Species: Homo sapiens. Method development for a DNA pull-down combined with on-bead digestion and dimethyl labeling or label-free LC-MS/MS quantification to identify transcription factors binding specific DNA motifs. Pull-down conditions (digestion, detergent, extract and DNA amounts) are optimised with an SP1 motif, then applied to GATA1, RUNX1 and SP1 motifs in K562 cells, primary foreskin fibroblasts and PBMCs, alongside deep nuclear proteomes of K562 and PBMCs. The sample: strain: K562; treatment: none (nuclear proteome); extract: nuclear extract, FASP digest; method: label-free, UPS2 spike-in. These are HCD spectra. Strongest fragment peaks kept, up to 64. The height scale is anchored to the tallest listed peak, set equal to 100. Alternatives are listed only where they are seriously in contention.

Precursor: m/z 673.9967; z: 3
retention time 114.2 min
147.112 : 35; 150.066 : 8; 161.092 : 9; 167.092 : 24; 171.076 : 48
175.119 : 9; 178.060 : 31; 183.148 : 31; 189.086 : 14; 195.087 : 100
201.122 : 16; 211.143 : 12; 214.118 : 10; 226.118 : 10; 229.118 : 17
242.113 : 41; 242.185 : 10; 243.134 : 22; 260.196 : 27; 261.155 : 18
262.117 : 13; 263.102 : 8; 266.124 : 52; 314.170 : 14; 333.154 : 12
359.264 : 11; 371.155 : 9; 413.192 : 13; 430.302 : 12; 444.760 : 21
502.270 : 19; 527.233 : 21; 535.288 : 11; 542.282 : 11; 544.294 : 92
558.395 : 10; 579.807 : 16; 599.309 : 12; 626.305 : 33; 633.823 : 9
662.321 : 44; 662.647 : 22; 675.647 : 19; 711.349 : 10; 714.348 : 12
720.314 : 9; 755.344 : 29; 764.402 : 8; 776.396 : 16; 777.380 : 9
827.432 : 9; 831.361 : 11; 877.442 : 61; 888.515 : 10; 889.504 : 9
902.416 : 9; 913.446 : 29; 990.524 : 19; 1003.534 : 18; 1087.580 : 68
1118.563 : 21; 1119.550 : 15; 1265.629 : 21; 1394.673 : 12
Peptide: GHAFNVEFDDSQDKAVLK
How sure: confident
Modified residues: none
Molecular formula: C89H134N24O30
Theoretical neutral mass: 2018.9698 Da
Error: -0.7 ppm
Explained intensity: 41%
Bonds covered: 14 of 17
From protein: Carbonic anhydrase 2 (CA2, P00918)
Organism: Homo sapiens
Neutral mass: 2018.968 Da
Fragment matches: 147.112 y1; 167.092 a2; 195.087 b2; 242.185 y2-H2O; 260.196 y2; 266.124 b3; 333.154 int AFN; 359.264 y3; 413.192 b4; 430.302 y4; 444.760 y8++; 502.270 y9++; 527.233 b5; 558.395 y5; 626.305 b6; 755.344 b7; 831.361 b15++; 888.515 y8; 902.416 b8; 913.446 y16++; 1003.534 y9; 1118.563 y10; 1265.629 y11; 1394.673 y12